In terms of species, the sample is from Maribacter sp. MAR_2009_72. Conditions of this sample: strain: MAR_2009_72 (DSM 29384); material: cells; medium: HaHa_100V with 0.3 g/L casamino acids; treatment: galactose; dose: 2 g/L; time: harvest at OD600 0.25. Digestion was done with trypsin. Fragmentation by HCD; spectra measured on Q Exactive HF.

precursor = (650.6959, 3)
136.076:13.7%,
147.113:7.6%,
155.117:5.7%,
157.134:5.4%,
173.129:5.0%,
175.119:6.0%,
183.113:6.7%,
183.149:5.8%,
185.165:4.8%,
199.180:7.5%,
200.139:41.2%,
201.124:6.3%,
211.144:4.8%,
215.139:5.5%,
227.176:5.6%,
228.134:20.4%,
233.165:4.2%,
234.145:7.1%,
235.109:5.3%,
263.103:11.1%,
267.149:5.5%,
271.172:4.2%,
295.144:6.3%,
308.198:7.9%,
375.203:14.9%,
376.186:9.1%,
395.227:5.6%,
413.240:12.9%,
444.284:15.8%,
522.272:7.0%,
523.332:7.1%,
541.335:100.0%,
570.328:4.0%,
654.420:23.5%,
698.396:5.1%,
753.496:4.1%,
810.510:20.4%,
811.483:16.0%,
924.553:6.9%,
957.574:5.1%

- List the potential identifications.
  NIFFLTADAFGVLPPISK
Reliability: high, 99%

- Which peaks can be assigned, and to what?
  147.113,y1 +K
234.145,y2 +S
444.284,y4 +PI
541.335,y5 +P
271.172,y5++
654.420,y6 +L
810.510,y8 +GV
957.574,y9 +F
228.134,b2 +NI
375.203,b3 +F
522.272,b4 +F
200.139,a2
173.129,int(IS-CO)
183.113,int(IS-H2O)
183.149,int(LP-CO)
201.124,int(IS)
211.144,int(LP)
215.139,int(LT)
267.149,int(FF-CO)
295.144,int(FF)
308.198,int(LPP)
395.227,int(PPIS)